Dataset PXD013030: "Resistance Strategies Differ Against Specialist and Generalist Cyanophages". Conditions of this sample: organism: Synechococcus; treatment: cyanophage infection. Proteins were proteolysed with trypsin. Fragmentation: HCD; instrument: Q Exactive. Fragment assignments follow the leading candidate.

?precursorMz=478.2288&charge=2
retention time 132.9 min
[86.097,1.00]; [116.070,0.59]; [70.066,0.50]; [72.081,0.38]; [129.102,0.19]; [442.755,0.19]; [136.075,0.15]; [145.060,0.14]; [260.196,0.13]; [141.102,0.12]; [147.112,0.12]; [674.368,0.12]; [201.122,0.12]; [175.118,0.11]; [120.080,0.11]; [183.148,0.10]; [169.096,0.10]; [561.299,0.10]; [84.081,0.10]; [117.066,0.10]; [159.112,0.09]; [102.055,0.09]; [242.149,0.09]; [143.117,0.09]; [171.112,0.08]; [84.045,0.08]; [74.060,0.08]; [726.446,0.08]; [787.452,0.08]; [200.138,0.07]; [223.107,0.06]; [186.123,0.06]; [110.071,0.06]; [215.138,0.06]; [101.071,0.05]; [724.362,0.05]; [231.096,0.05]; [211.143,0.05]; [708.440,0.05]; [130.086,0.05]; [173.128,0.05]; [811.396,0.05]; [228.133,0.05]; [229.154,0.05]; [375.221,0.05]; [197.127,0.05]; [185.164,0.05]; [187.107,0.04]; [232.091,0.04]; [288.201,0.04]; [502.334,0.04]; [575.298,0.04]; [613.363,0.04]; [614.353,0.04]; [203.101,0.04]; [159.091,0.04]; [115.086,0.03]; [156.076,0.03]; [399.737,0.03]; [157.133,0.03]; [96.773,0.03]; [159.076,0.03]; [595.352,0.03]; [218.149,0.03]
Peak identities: immonium L/I 86.097 | y1-H2O 129.102 | immonium Y 136.075 | b2 145.060 | y2 260.196 | y1 147.112 | y4 561.299 | immonium K-NH3 84.081 | a2 117.066 | y5 724.362 | y1-NH3 130.086 | y6 811.396 | y3 375.221 | b3 232.091 | immonium W 159.091
Ranked matches:
1) SGSYWDLK: secure, 99%
Error: -1.7 ppm
Observed mass: 954.443 Da